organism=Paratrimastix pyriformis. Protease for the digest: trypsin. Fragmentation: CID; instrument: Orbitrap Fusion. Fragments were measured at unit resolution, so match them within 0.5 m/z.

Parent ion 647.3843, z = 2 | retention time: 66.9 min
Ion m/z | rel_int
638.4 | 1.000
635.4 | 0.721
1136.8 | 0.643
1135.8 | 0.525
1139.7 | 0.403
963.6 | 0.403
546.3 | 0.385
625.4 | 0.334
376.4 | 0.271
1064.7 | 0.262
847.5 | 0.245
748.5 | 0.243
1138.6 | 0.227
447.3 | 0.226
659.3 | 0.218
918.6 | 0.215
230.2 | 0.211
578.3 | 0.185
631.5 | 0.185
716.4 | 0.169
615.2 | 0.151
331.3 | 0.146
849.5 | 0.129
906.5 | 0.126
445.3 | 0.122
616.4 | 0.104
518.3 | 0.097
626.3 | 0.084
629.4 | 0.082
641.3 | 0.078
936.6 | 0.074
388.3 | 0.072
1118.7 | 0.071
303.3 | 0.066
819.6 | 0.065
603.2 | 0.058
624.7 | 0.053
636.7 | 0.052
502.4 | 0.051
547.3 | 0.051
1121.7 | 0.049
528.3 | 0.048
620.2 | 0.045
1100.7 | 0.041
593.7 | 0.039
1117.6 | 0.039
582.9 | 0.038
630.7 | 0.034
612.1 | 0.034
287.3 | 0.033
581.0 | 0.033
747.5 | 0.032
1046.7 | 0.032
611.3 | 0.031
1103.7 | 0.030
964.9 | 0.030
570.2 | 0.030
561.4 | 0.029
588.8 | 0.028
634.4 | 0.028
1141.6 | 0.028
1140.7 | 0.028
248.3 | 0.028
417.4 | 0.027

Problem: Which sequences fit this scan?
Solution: (+229.16)-TGGTIGMAK(+229.16), secure

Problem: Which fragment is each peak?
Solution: 303.3 = a1, 331.3 = b1, 376.4 = y1, 388.3 = b2, 417.4 = a3, 445.3 = b3, 447.3 = y2, 518.3 = a4, 528.3 = b4-H2O, 546.3 = b4, 547.3 = b4 13C, 561.4 = y3-NH3, 578.3 = y3, 635.4 = y4, 638.4 = p-H2O++, 659.3 = b5, 716.4 = b6, 748.5 = y5, 819.6 = a7, 847.5 = b7, 849.5 = y6, 906.5 = y7, 918.6 = b8, 963.6 = y8

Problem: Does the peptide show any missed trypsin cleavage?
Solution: None were missed.

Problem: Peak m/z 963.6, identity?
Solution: At m/z 963.6: y8, corresponding to the last 8 residues (GGTIGMAK), charge 1+.

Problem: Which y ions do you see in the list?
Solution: y1, y2, y3, y4, y5, y6, y7 and y8.